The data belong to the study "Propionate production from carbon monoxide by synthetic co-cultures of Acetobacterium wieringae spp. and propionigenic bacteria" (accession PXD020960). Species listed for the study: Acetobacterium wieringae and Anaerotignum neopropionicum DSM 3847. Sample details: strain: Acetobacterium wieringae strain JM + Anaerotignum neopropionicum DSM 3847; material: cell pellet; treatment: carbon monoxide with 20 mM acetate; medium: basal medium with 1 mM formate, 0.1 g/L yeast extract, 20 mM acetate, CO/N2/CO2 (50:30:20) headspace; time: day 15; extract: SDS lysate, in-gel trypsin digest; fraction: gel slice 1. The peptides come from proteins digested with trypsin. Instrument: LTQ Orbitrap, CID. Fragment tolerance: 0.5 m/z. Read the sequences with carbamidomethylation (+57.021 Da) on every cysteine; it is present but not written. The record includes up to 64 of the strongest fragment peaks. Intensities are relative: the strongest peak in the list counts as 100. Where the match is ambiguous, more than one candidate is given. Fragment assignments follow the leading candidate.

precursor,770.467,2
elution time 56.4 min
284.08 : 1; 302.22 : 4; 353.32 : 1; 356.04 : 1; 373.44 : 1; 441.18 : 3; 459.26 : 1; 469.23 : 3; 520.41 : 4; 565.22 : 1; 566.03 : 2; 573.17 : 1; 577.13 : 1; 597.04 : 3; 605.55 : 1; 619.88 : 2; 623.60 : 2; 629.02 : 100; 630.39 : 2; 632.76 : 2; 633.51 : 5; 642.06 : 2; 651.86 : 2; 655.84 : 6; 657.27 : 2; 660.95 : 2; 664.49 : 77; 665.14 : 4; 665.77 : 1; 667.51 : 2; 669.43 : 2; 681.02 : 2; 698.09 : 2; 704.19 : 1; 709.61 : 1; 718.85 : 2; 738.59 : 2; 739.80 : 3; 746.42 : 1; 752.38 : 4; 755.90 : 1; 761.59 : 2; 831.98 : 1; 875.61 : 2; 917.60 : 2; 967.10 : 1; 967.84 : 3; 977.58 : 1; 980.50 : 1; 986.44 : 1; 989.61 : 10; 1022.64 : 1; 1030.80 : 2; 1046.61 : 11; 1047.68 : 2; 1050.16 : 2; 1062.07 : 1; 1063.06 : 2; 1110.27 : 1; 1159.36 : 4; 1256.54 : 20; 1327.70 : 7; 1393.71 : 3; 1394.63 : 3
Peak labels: {"y4": 520.41, "y5 +I": 633.51, "y8 +NEL": 989.61, "y9 +G": 1046.61, "y11 +PL": 1256.54, "y11^2+": 629.02, "y12 +A": 1327.70, "y12^2+": 664.49, "b7": 665.14, "b13": 1393.71, "y9 iso1": 1047.68, "b13 iso1": 1394.63}
Candidate: LVAPLGNELIM[+15.9949]LLK [near certain]
Formula: C71H126N16O19S
Theoretical neutral mass: 1538.9106 Da
Share of listed intensity explained: 71%
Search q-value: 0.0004
Precursor neutral mass: 1538.919 Da
Residues whose order the peaks leave open: L1-V2, P4-L5, E8-L9, M11-L13